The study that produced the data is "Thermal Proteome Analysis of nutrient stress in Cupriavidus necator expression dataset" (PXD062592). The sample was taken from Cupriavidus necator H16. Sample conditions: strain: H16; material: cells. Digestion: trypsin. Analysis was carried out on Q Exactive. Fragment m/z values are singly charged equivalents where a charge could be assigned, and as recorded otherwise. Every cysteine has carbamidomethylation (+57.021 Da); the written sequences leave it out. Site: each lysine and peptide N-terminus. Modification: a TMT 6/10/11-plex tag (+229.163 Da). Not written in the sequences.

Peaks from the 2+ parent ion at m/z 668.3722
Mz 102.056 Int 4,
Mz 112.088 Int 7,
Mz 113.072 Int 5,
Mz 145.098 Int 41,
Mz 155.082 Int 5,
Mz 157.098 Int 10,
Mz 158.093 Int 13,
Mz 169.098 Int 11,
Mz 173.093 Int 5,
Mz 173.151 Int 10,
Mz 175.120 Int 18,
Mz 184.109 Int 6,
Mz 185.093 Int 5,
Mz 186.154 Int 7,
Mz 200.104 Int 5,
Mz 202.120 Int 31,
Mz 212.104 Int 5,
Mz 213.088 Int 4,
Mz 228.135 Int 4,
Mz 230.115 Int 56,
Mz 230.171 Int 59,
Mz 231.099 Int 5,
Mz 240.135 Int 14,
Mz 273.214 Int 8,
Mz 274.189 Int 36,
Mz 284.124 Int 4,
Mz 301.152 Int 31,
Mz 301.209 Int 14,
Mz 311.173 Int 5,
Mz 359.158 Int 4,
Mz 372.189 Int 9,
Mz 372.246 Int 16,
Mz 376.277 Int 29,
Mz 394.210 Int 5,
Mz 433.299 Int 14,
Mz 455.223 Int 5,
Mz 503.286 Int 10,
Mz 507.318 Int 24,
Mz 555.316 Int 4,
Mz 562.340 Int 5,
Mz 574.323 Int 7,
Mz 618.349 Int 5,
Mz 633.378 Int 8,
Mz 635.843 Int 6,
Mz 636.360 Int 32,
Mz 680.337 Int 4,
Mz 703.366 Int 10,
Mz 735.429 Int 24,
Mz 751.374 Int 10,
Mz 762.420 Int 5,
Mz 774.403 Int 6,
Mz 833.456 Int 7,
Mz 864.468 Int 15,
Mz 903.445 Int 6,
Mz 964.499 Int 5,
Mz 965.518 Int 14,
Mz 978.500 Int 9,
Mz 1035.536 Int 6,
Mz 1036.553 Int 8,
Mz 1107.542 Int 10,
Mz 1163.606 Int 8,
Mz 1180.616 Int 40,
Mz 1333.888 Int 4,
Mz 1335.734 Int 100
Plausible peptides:
- AAMAEAEGK	0.99
Modifications: only the fixed ones
Elemental formula: C51[13C]8H100N12[15N]2O18S
Intensity explained: 36%
From protein: Penicillin G acylase (H16_B2499, Q0JY93)
Protein positions: 672-680
Protein's organism: Cupriavidus necator
Neutral mass: 1334.730 Da
Residues the ladder does not order: none
Peak annotations: 102.056 (imm E), 230.171 (intact tag), 273.214 (a(1)), 301.209 (b(1)), 372.246 (b(2)), 376.277 (y(1)), 433.299 (y(2)), 503.286 (b(3)), 562.340 (y(3)), 574.323 (b(4)), 633.378 (y(4)), 703.366 (b(5)), 762.420 (y(5)), 774.403 (b(6)), 833.456 (y(6)), 903.445 (b(7)), 964.499 (y(7)), 1035.536 (y(8)), 1335.734 (prec)